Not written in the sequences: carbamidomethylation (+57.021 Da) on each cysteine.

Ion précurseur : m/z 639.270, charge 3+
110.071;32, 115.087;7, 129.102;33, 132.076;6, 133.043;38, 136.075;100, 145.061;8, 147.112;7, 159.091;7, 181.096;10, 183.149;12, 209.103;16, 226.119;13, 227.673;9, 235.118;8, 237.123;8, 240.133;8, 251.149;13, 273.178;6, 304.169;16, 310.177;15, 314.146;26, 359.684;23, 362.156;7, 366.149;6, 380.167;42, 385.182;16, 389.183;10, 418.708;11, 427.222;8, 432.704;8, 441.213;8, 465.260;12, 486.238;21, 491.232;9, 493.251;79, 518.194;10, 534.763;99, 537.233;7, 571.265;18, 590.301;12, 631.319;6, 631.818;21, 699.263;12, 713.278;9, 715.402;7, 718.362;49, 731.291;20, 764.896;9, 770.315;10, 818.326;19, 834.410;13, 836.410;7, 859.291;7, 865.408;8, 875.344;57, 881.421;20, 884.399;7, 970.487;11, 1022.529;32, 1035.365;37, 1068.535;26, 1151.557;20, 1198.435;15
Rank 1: NQHIPQYCGSCWAHAS 0.99
Chemical formula: C81H114N26O25S2 | Intensity explained: 59% | Bond coverage: 11 of 15 | Protein: Cathepsin Z (CTSZ, Q9UBR2) | Residues: 82-97 | Species: Homo sapiens | Measured neutral mass: 1914.788 Da | Order not shown by the fragments: N1-H3, H14-S16
Interpreted peaks:
mz,ion
110.071,H immonium
133.043,C(cam) immonium
136.075,Y immonium
145.061,int(GS)
159.091,W immonium
209.103,int(AH)
226.119,int(PQ)
251.149,int(HI)
314.146,y3
359.684,b6++
362.156,b3-H2O
366.149,y6++
380.167,b3
385.182,y4
389.183,int(PQY)
432.704,b7-NH3++
441.213,b7++
493.251,b4
518.194,y9++
571.265,y5
590.301,b5
713.278,y6-H2O
718.362,b6
731.291,y6
818.326,y7
875.344,y8
881.421,b7
1035.365,y9
1198.435,y10

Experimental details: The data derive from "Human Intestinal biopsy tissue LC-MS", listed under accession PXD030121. Species sampled: Homo sapiens. Proteomic analysis of colon biopsy tissue from ulcerative colitis patients, comparing responders and non-responders to infliximab, and severe versus mild disease without infliximab history. The aim is to identify candidate drug targets and predictors of non-response to infliximab. Sample conditions: material: colon biopsy tissue; clinical group: severe ulcerative colitis; treatment: none (no infliximab history). Digested with trypsin. Fragmentation by HCD; spectra measured on Orbitrap Exploris 480.